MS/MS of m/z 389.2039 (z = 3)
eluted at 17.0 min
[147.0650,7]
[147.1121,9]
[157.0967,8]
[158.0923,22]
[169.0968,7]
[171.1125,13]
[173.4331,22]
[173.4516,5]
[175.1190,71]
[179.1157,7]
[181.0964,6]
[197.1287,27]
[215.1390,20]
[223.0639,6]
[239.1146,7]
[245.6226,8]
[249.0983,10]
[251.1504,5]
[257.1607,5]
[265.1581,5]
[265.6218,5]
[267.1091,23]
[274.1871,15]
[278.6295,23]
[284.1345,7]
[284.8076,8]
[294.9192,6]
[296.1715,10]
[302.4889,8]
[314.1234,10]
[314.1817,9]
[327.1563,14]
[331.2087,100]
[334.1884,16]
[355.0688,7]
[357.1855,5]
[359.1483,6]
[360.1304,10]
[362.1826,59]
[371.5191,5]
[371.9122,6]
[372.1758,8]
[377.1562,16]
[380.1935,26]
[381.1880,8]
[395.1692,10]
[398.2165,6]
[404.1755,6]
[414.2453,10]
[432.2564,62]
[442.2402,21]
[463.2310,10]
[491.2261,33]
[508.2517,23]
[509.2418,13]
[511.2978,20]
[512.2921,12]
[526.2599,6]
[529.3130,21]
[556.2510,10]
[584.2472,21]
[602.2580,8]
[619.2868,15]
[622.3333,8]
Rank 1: EIHEQPTGVR
Est. probability: 0.95
PTMs: none | Error: +1.0 ppm | Share of listed intensity explained: 60% | Bond coverage: 6 of 9 | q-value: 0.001 | From protein: Glutamine--fructose-6-phosphate aminotransferase [isomerizing] (glmS, Q18CK9) | Location: 257-266 | Species: Clostridioides difficile | Order not fixed by the main ion series: E1-H3, E4-Q5
Annotated peaks:
int GV	157.0967
y1-NH3	158.0923
y1	175.1190
a2	215.1390
int HE-CO	239.1146
int HE-H2O	249.0983
int IH	251.1504
y2-NH3	257.1607
y5++	265.1581
int HE	267.1091
y2	274.1871
y3-NH3	314.1817
y3	331.2087
b3-H2O	362.1826
int HEQ-H2O	377.1562
b3	380.1935
int HEQ	395.1692
y4-H2O	414.2453
y4	432.2564
b4-H2O	491.2261
int IHEQ	508.2517
y5-H2O	511.2978
y5	529.3130
b5-H2O	619.2868

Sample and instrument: In terms of species, the sample is from Clostridioides difficile 630. The sample: strain: 630; material: cell lysate; extract: RNA-bait pull-down eluate (streptavidin beads). The proteins were cleaved with trypsin. MS2 spectra: HCD, acquired on Orbitrap Fusion.